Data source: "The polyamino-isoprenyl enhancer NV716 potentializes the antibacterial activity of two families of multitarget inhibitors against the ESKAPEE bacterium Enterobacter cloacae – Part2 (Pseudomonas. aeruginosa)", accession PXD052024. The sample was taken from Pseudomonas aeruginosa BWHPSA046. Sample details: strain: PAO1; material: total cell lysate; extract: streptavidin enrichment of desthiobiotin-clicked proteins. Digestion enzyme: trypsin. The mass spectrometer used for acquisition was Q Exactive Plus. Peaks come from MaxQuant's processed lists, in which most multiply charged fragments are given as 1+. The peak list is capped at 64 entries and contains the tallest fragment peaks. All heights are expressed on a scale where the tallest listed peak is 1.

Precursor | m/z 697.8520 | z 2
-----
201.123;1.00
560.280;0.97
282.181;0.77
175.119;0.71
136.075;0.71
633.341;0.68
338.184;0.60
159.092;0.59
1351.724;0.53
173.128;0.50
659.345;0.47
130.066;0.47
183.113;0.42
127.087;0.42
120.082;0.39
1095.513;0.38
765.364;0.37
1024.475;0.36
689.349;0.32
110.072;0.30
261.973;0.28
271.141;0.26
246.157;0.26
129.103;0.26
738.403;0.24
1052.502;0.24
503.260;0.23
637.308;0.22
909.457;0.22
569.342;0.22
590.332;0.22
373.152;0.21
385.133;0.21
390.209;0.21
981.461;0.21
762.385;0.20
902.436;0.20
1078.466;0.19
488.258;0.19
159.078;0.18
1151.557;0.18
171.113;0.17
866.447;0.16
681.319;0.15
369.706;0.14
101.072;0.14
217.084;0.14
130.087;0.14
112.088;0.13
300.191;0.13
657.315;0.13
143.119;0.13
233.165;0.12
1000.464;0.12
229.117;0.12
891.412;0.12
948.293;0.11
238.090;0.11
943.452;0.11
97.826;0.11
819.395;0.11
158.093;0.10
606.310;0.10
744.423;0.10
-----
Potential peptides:
* VTVADFEPM(+15.99)K(+43.01)AK - 0.90
PTMs: oxidation on M9 and carbamylation on K10 | Chemical formula: C61H99N15O20S | Share of listed intensity explained: 31% | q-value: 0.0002 | Protein match: NAD-specific glutamate dehydrogenase (gdhB, Q9HZE0) | Protein positions: 187-198 | Taxon: Pseudomonas aeruginosa | Neutral mass: 1393.689 Da | Order not shown by the fragments: V1-T2, P8-K12
Labelled peaks:
633.341 → y(5)
762.385 → y(6)
909.457 → y(7)
1024.475 → y(8)
1095.513 → y(9)
201.123 → b(2)
300.191 → b(3)
129.103 → y(1)-H2O
130.087 → y(1)-NH3
569.342 → y(5)-CH4SO
183.113 → b(2)-H2O
282.181 → b(3)-H2O
173.128 → a(2)
120.082 → imm(F)